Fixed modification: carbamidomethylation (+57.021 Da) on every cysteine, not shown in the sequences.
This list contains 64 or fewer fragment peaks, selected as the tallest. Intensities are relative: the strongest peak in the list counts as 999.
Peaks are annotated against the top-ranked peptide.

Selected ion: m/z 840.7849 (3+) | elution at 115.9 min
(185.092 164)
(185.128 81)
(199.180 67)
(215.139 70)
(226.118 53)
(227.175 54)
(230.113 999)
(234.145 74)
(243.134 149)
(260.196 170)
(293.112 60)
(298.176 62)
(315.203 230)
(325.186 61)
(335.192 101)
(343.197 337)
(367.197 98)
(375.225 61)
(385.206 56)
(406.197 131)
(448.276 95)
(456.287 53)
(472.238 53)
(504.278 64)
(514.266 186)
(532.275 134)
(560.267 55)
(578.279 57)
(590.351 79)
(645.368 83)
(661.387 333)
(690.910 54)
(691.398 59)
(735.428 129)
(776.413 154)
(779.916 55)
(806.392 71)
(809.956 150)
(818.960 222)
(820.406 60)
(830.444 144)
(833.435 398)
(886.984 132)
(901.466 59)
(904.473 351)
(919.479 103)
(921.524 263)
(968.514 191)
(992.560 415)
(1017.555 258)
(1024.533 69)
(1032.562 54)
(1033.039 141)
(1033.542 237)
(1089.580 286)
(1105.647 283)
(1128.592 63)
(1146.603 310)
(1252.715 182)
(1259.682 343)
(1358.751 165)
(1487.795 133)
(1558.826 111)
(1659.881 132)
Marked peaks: 260.196: y2 +LK | 375.225: y3 +D | 590.351: y5 +SK | 661.387: y6 +A | 776.413: y7 +N(+0.98) | 833.435: y8 +G | 904.473: y9 +A | 1017.555: y10 +L | 1146.603: y11 +E | 1259.682: y12 +L | 1358.751: y13 +V | 1487.795: y14 +E | 1558.826: y15 +A | 779.916: y15(2+) | 1659.881: y16 +T | 830.444: y16(2+) | 886.984: y17(2+) +L | 968.514: y18(2+) +Y | 1033.039: y19(2+) +E | 1089.580: y20(2+) +L | 230.113: b3 +SAA | 343.197: b4 +I | 1128.592: y11-H2O | 1024.533: y19-NH3(2+) | 325.186: b4-H2O | 315.203: a4 | 185.128: int(AI) | 199.180: int(IL-CO) | 215.139: int(LT) | 227.175: int(IL) | 243.134: int(LE) | 293.112: int(EY) | 406.197: int(LEY) | 1033.542: y19(2+) iso1
Proposed sequence: SAAILEYLTAEVLELAGN(+0.98)ASKDLK
Confidence in the match: 0.99
Modified residues: deamidation on N18
Formula: C112H186N26O39
Precursor mass error: -1.7 ppm
Matched intensity: 65%
Residues the ladder does not order: S1-A3, S20-K21, L23-K24

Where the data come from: Sample from Homo sapiens. The sample: material: lung tissue; clinical group: adjacent non-malignant lung tissue; method: nanoLC-MS/MS, Q Exactive Plus, data-dependent, label-free. Method used for fragmentation: HCD.